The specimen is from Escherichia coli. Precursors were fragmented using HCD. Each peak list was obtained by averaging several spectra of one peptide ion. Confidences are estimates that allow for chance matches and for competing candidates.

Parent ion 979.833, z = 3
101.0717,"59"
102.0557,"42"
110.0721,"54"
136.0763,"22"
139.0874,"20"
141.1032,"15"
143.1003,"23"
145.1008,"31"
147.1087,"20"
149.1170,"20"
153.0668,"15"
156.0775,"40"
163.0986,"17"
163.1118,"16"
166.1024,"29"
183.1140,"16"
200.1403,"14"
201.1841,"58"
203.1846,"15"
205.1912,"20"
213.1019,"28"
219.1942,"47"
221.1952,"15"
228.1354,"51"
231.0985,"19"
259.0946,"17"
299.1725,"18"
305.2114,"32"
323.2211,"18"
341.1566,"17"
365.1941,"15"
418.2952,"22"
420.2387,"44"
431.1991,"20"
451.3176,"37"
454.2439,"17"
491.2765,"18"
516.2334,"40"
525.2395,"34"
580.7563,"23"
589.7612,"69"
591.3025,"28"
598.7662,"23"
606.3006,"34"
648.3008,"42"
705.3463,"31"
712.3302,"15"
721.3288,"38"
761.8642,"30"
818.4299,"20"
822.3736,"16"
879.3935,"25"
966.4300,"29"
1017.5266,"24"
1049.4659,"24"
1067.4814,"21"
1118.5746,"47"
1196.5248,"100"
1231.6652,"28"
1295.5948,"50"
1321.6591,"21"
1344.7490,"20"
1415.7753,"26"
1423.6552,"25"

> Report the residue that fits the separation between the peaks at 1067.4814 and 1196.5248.
Delta = 129.0434; match: glutamate (E) (residue mass 129.0426).

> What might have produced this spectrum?
- [iTRAQ8plex]-DAN[Deamidated]DTGSTEVQVALLTAQINHLQGH, 99%

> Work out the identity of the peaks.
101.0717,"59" Q immonium
102.0557,"42" E immonium
110.0721,"54" H immonium
136.0763,"22" unassigned
139.0874,"20" unassigned
141.1032,"15" unassigned
143.1003,"23" unassigned
145.1008,"31" unassigned
147.1087,"20" unassigned
149.1170,"20" unassigned
153.0668,"15" unassigned
156.0775,"40" y1
163.0986,"17" unassigned
163.1118,"16" unassigned
166.1024,"29" unassigned
183.1140,"16" unassigned
200.1403,"14" internal-VQ-CO
201.1841,"58" unassigned
203.1846,"15" unassigned
205.1912,"20" unassigned
213.1019,"28" y2
219.1942,"47" unassigned
221.1952,"15" unassigned
228.1354,"51" internal-VQ
231.0985,"19" internal-TE
259.0946,"17" unassigned
299.1725,"18" internal-QVA
305.2114,"32" intact tag
323.2211,"18" unassigned
341.1566,"17" y3
365.1941,"15" internal-INH
418.2952,"22" unassigned
420.2387,"44" b1
431.1991,"20" unassigned
451.3176,"37" unassigned
454.2439,"17" y4
491.2765,"18" b2
516.2334,"40" unassigned
525.2395,"34" unassigned
580.7563,"23" unassigned
589.7612,"69" unassigned
591.3025,"28" y5
598.7662,"23" unassigned
606.3006,"34" b3
648.3008,"42" unassigned
705.3463,"31" y6
712.3302,"15" unassigned
721.3288,"38" b4
761.8642,"30" unassigned
818.4299,"20" y7
822.3736,"16" b5
879.3935,"25" b6
966.4300,"29" b7
1017.5266,"24" y9
1049.4659,"24" b8-H2O
1067.4814,"21" b8
1118.5746,"47" y10
1196.5248,"100" b9
1231.6652,"28" y11
1295.5948,"50" b10
1321.6591,"21" unassigned
1344.7490,"20" y12
1415.7753,"26" y13
1423.6552,"25" b11

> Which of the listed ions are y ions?
y1, y2, y3, y4, y5, y6, y7, y9, y10, y11, y12 and y13.

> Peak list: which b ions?
b1, b2, b3, b4, b5, b6, b7, b8, b9, b10 and b11.

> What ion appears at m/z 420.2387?
m/z 420.2387 corresponds to b1, i.e. the first residue (D), charge 1+.